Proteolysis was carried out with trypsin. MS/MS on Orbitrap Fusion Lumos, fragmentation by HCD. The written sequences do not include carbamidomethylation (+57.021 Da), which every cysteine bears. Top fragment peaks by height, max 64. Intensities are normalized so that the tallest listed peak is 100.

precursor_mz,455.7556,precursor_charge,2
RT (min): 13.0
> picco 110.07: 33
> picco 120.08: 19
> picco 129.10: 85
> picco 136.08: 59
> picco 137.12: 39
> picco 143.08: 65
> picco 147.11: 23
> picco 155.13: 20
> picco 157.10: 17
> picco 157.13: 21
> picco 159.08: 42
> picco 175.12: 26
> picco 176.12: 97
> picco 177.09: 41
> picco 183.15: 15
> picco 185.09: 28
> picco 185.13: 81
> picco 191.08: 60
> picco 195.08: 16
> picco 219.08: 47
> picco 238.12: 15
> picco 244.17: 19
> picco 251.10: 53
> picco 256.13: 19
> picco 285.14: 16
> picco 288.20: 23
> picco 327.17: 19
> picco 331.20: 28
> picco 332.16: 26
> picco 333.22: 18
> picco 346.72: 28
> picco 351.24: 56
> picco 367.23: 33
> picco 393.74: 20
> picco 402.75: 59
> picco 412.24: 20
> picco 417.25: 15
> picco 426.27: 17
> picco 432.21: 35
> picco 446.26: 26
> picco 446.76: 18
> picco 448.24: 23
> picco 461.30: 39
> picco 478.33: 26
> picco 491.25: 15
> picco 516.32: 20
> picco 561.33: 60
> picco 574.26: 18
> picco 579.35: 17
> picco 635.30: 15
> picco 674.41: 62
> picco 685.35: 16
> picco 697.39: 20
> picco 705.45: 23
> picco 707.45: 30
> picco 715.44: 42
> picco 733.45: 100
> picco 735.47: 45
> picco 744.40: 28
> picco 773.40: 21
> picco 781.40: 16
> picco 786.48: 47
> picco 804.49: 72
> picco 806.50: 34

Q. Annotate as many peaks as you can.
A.
185.13: y1
191.08: a2
219.08: b2
332.16: b3
346.72: y5(2+)
351.24: y2
412.24: y6(2+)
446.76: precursor-H2O(2+)
579.35: y4
674.41: y5-H2O

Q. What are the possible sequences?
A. SMIIDR(+10.01)R(+10.01)
Est. probability: 99%
Not ruled out: none